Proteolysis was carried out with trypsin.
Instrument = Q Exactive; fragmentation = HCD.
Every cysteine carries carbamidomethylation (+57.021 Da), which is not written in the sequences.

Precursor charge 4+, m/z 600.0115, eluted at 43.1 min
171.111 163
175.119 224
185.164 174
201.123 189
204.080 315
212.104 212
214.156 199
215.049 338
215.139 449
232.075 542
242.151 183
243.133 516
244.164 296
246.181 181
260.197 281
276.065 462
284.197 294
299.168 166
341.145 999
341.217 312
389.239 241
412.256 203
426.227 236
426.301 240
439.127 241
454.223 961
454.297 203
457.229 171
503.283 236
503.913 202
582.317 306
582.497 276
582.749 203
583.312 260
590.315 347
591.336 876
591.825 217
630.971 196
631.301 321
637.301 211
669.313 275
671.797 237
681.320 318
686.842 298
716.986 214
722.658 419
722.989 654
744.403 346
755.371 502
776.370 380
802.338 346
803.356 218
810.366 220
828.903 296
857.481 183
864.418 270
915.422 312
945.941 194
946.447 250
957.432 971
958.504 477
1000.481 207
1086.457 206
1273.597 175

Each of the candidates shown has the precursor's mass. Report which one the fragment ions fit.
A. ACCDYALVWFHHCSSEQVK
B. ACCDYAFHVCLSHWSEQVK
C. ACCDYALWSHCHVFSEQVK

Option B: ACCDYAFHVCLSHWSEQVK.

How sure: 0.99
Peaks accounted for: a2 204.080 | b2 232.075 | y2 246.181 | int(CDY) 439.127 | y7++ 457.229 | y4 503.283 | y12+++ 503.913 | y5 590.315 | y15+++ 630.971 | y15+++ M+1 631.301 | y10++ 637.301 | y16+++ 669.313 | y11++ 686.842 | y17+++ 722.658 | y17+++ M+1 722.989 | y12++ 755.371 | y13++ 828.903 | y14++ 864.418 | y15++ 945.941 | y15++ M+1 946.447 | y8 1000.481 | y10 1273.597